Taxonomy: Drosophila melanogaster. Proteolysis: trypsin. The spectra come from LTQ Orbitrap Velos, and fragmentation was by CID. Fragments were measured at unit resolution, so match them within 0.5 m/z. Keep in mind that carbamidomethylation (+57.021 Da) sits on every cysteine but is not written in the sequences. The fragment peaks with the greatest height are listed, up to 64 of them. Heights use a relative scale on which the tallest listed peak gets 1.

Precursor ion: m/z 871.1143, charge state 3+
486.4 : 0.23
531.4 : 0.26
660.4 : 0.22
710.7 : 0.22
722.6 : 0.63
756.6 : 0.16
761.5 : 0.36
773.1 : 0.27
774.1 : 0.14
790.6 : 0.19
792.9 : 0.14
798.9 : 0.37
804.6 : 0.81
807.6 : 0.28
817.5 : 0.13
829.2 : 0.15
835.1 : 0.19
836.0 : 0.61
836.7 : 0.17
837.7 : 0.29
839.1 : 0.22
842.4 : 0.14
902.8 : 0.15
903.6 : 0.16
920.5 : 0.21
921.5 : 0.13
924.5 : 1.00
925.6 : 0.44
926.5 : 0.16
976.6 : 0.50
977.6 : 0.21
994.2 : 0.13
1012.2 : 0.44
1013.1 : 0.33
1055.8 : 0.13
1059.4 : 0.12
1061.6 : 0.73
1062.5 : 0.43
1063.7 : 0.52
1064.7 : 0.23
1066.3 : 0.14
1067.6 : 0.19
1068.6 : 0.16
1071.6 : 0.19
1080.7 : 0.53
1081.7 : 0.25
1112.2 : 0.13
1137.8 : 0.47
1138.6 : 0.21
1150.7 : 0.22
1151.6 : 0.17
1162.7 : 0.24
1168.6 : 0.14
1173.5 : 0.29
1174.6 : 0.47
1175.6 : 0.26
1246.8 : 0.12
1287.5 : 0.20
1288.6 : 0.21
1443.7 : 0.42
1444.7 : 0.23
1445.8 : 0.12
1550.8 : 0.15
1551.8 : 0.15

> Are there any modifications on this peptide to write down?
No, none to report.

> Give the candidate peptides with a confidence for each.
SLHNHAFIFTPTALHYCDVVIR
Posterior probability: 99%

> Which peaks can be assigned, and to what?
924.5  y7+
804.6  y20+++
1061.6  y8+
722.6  y12++
1080.7  y18++
1063.7  b18++
976.6  y16++
1174.6  y9+
1137.8  y19++
1012.2  y17++
925.6  y7+ isotope
1062.5  y8+ isotope
1443.7  y12+
761.5  y6+
807.6  b7+
773.1  y13++
1175.6  y9+ isotope
531.4  y8++
1162.7  b20++
1444.7  y12+ isotope
486.4  y4+
1150.7  b10-H2O+
660.4  b6+
920.5  b8+
1067.6  b9+
1151.6  b10-H2O+ isotope
1068.6  b9+ isotope
1551.8  b14+ isotope
1550.8  b14+
1168.6  b10+
842.4  y21+++
921.5  b8+ isotope

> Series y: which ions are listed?
y4, y6, y7, y8, y9, y12, y13, y16, y17, y18, y19, y20 and y21.

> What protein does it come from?
Uricase (Uro, P16163), residues 168 to 189 (shared; other genes: 1).

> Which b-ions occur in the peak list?
b6, b7, b8, b9, b10, b14, b18 and b20.

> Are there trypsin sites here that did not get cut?
None.